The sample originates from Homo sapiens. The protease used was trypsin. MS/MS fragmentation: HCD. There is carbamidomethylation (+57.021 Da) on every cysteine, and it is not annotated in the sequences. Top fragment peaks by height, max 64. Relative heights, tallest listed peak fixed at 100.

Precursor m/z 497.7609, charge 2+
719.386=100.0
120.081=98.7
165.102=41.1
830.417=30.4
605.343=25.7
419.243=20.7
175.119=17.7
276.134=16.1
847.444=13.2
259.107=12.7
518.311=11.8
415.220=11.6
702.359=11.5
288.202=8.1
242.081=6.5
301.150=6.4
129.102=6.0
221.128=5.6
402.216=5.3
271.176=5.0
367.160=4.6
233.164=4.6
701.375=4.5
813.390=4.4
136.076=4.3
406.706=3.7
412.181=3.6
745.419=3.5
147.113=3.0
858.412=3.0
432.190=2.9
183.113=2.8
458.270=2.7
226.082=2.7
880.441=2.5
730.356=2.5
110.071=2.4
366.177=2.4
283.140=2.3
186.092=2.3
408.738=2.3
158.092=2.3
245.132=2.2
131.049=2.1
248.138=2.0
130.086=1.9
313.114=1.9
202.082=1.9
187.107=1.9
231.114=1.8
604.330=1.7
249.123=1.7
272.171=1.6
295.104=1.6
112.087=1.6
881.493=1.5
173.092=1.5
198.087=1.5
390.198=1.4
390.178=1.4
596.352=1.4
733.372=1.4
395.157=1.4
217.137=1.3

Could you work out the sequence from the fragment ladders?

The precursor at m/z 497.7609, charge 2+, has a neutral mass of 993.507 Da.

The y ladder begins at 19.018 (water plus a proton) and is read from the C-terminus:
y1 175.119: +156.101 = R
y2 288.202: +113.083 = L/I
y3 419.243: +131.041 = M
y4 518.311: +99.068 = V
y5 605.343: +87.032 = S
y6 719.386: +114.043 = N
y7 847.444: +128.058 = Q
Delta mass, final y ion to intact peptide (MH+): 147.07 = F

Reading the b ions from the N-terminus, with a proton (1.007) as the start:
b2 276.134: +275.127 = a gap, perhaps F + Q, or K + M(+15.99)
b3 390.178: +114.044 = N

The matched sequence, FQNSVMLR, has a theoretical mass of 993.507 Da. Caveat: nothing in these steps tells L from I.

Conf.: 99%
Marked peaks: 112.087 immonium R-17 | 120.081 immonium F | 158.092 y1-17 | 175.119 y1 | 187.107 int. SV | 202.082 int. NS | 217.137 int. ML-28 | 231.114 int. VM | 245.132 int. ML | 248.138 a2 | 259.107 b2-17 | 271.176 y2-17 | 276.134 b2 | 283.140 int. NSV-18 | 288.202 y2 | 301.150 int. NSV | 390.178 b3 | 402.216 y3-17 | 415.220 y7-18^2 | 419.243 y3 | 432.190 int. NSVM | 518.311 y4 | 605.343 y5 | 701.375 y6-18 | 702.359 y6-17 | 719.386 y6 | 830.417 y7-17 | 847.444 y7